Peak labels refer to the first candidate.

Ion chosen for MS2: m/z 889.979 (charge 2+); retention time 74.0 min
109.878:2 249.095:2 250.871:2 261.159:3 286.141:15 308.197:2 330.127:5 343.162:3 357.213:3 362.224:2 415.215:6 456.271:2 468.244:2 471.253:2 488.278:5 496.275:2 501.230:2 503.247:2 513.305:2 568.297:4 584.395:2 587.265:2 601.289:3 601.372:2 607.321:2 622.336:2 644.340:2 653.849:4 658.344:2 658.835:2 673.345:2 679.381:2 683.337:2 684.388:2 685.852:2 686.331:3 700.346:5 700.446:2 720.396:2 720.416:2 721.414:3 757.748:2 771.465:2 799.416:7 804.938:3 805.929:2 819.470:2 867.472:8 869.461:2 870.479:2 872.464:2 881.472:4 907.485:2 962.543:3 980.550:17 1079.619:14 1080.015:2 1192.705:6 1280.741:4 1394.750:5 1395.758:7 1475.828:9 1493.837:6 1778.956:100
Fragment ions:
| m/z | ion |
|---|---|
| 261.16 | y2 |
| 488.28 | y4 |
| 601.37 | y5 |
| 867.47 | y7 |
| 980.55 | y8 |
| 1079.62 | y9 |
| 1192.71 | y10 |
| 1394.75 | y12 |
| 1493.84 | y13 |
| 804.94 | y14++ |
| 286.14 | b3 |
| 587.27 | b6 |
| 700.35 | b7 |
| 799.42 | b8 |
| 471.25 | y4-NH3 |
| 962.54 | y8-H2O |
| 1475.83 | y13-H2O |
| 881.47 | precursor-NH3++ |
| 1778.96 | precursor |
| 330.13 | int(DVD) |
| 1395.76 | y12 iso1 |
Possible identities:
1) GLDVDSLVIEHIQVNK (very strong)
Mods: none
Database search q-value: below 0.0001

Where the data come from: The sample derives from Bos taurus. Protein cleavage by trypsin. The data come from timsTOF.